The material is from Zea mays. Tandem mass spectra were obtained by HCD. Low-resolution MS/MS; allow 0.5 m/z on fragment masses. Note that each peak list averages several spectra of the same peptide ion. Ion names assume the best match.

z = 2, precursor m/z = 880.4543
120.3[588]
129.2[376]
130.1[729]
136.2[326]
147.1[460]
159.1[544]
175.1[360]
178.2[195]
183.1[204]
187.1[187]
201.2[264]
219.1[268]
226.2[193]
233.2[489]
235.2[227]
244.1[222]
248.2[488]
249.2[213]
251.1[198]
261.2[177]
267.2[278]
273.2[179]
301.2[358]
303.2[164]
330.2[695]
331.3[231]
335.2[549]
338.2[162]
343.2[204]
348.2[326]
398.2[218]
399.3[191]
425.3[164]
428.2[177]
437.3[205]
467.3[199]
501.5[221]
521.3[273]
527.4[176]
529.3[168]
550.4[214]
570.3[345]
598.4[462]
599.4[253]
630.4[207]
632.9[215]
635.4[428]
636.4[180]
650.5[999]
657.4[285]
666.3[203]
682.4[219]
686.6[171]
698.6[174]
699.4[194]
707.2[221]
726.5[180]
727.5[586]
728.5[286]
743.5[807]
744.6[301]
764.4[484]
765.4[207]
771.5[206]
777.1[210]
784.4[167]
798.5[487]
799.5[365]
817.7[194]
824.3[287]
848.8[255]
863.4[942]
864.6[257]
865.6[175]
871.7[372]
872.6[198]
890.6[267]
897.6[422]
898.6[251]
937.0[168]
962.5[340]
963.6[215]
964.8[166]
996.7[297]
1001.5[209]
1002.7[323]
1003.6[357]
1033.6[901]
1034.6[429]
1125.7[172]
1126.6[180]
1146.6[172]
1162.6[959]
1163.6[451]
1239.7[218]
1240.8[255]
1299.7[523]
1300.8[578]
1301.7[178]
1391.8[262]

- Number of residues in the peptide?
  The peptide has 15 residues.

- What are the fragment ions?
  650.5 = y11++, 1162.6 = y10+, 863.4 = y7+, 1033.6 = y9+, 330.2 = b3-H2O+, 120.3 = imm F, 727.5 = b6+, 335.2 = y3+, 159.1 = imm W, 1299.7 = y11+, 248.2 = y2+, 798.5 = b7+, 764.4 = y6+, 598.4 = b5+, 147.1 = y1+, 1163.6 = y10+ iso1, 1034.6 = y9+ iso1, 635.4 = y5+, 897.6 = b8+, 129.2 = y1-H2O+, 871.7 = parent-H2O++, 962.5 = y8+, 348.2 = b3+, 996.7 = b9+, 728.5 = b6+ iso1, 521.3 = y4+, 201.2 = b2+, 898.6 = b8+ iso1, 707.2 = y12++, 1239.7 = b11+, 963.6 = y8+ iso1, 765.4 = y6+ iso1, 183.1 = b2-H2O+, 699.4 = a6+, 636.4 = y5+ iso1, 1125.7 = b10+

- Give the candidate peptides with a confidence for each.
  LSFLHEAVVENWSTK
Chance of being right: 99%

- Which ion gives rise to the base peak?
  You are looking at y11++ at m/z 650.5, which corresponds to the last 11 residues (HEAVVENWSTK), charge 2+.

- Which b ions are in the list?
  b2, b3, b5, b6, b7, b8, b9, b10 and b11.

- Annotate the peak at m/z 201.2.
  Assignment for m/z 201.2: b2+, i.e. the first 2 residues (LS), charge 1+.